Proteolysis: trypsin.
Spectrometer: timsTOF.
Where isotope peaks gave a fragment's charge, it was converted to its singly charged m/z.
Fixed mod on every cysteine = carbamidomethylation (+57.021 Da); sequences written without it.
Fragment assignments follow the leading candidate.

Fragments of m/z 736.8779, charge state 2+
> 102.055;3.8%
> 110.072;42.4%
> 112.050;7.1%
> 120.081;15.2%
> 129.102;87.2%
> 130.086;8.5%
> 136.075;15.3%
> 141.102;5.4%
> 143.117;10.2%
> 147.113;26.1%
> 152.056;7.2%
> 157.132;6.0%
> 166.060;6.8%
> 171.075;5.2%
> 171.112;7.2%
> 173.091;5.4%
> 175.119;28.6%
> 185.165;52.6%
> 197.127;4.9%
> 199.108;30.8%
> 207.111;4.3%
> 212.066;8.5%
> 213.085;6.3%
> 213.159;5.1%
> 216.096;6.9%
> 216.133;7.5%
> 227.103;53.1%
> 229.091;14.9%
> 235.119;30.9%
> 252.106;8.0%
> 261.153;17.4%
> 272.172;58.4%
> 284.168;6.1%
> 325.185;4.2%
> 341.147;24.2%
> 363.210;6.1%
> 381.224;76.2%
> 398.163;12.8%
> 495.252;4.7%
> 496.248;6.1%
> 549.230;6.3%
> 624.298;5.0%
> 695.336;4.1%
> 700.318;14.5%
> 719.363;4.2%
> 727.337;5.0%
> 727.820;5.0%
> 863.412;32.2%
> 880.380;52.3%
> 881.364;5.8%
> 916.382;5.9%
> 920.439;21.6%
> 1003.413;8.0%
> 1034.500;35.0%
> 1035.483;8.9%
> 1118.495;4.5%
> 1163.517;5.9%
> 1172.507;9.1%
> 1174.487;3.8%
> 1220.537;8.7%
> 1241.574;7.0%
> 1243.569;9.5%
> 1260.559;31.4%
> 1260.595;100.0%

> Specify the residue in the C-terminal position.
K (lysine).

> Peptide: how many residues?
Peptide length = 14 residues.

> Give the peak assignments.
  147.113 y1
  284.168 y2
  381.224 y3
  496.248 y4
  624.298 y5
  695.336 y6
  920.439 y9
  1034.500 y10
  1163.517 y11
  1260.595 y12
  213.159 b2
  129.102 y1-H2O
  130.086 y1-NH3
  363.210 y3-H2O
  1243.569 y12-NH3
  185.165 a2
  398.163 int PENG
  102.055 imm(E)
  110.072 imm(H)

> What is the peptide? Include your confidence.
VIPENGPAAQDPHK (very strong)

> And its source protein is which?
2-oxoglutarate dehydrogenase complex component E1 (Ogdh, Q60597), residues 884 to 897.

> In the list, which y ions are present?
y1, y2, y3, y4, y5, y6, y9, y10, y11 and y12.

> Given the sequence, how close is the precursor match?
The deviation from the calculated m/z of 736.8782 is -0.5 ppm.